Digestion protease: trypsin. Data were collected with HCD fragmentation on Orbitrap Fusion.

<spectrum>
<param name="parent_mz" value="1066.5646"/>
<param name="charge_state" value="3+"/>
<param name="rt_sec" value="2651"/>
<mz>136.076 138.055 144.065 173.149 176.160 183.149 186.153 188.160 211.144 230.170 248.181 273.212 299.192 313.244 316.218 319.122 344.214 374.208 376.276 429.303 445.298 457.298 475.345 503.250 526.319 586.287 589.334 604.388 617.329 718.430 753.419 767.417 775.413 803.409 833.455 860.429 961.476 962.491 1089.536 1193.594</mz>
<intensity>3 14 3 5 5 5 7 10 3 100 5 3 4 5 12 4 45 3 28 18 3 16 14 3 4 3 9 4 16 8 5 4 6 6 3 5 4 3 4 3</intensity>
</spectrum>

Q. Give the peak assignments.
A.
376.276	y1 +K[TMT6plex]
475.345	y2 +V
604.388	y3 +E
718.430	y4 +N
833.455	y5 +D
962.491	y6 +E
344.214	b1 +[TMT6plex]-N
457.298	b2 +I
617.329	b3 +C[Carbamidomethyl]
803.409	b4 +W
860.429	b5 +G
961.476	b6 +T
1089.536	b7 +Q
767.417	b9++ +SK[TMT6plex]
316.218	a1
429.303	a2
589.334	a3
775.413	a4
183.149	internal PL-CO
211.144	internal PL
374.208	internal PLY
445.298	internal SK[TMT6plex]
503.250	internal PLYE
136.076	immonium Y
230.170	whole tag

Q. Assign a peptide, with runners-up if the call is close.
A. [TMT6plex]-NIC[Carbamidomethyl]WGTQSK[TMT6plex]PLYETVEDNEVK[TMT6plex]
Confidence: 99%

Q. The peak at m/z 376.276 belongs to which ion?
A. The ion at m/z 376.276 is y1, corresponding to the last residue (K), charge 1+.